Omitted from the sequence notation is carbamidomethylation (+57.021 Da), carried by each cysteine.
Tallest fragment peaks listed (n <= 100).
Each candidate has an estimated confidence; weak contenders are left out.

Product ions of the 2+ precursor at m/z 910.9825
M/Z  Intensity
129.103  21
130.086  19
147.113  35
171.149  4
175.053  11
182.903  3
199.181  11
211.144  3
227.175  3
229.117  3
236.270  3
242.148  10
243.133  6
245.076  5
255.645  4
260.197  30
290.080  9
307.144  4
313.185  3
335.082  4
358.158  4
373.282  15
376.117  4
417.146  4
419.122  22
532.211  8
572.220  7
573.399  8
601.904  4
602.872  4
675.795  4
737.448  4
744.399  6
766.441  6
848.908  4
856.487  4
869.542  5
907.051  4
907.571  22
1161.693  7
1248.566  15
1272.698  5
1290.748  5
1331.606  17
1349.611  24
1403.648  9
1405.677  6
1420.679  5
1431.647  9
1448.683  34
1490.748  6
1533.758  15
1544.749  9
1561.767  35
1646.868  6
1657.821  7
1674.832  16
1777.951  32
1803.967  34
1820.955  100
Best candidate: (carb)-MDELQLFRGDTVLLK (confidence 90%)
Elemental formula: C80H133N21O25S; Order taken from the database: L6-D10
Ion assignments: 129.103 [y1-H2O]; 130.086 [y1-NH3]; 147.113 [y1]; 175.053 [b1]; 199.181 [internal LL-CO]; 227.175 [internal LL]; 242.148 [internal LQ]; 243.133 [internal EL]; 245.076 [internal DE]; 260.197 [y2]; 290.080 [b2]; 358.158 [internal DEL]; 373.282 [y3]; 419.122 [b3]; 532.211 [b4]; 573.399 [y5]; 766.441 [y13++]; 1161.693 [y10]; 1248.566 [b10]; 1331.606 [b11-H2O]; 1349.611 [b11]; 1420.679 [a12]; 1431.647 [b12-NH3]; 1448.683 [b12]; 1544.749 [b13-NH3]; 1561.767 [b13]; 1657.821 [b14-NH3]; 1674.832 [b14]; 1820.955 [prec]

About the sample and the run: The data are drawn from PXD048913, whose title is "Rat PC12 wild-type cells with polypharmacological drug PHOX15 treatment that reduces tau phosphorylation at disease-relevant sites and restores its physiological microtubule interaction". The sample was obtained from Rattus norvegicus. enzyme=trypsin. Instrument for these spectra: Q Exactive.